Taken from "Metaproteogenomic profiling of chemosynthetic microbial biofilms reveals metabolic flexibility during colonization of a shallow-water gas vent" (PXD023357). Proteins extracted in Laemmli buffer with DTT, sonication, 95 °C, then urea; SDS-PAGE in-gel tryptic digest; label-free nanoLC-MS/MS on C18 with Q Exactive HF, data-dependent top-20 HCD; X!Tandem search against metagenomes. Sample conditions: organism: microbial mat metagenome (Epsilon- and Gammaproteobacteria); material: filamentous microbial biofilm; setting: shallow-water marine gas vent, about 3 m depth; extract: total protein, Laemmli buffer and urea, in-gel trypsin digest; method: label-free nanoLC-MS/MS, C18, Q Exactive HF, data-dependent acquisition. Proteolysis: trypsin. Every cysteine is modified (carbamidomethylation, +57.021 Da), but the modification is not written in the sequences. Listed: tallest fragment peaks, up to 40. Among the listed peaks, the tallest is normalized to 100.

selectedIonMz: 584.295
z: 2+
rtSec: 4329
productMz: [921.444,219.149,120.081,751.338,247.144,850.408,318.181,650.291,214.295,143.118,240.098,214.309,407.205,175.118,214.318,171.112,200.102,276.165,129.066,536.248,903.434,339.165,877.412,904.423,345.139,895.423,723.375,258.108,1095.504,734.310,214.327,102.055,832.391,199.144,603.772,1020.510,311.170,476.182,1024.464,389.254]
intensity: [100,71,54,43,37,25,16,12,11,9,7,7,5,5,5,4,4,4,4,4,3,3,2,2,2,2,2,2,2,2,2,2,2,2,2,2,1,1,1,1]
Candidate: FVAVTNEMTR
Conf.: high
Modifications: none; Formula: C50H82N14O16S; Bond coverage: 9 of 9; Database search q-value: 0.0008; Stretches of unproven order: none
Peak assignments: 175.12 = y1 | 276.17 = y2 | 407.21 = y3 | 536.25 = y4 | 650.29 = y5 | 751.34 = y6 | 850.41 = y7 | 921.44 = y8 | 1020.51 = y9 | 247.14 = b2 | 318.18 = b3 | 734.31 = y6-NH3 | 832.39 = y7-H2O | 903.43 = y8-H2O | 904.42 = y8-NH3 | 219.15 = a2 | 143.12 = internal-VA-CO | 171.11 = internal-VA | 345.14 = internal-TNE | 476.18 = internal-TNEM | 102.06 = immonium E | 120.08 = immonium F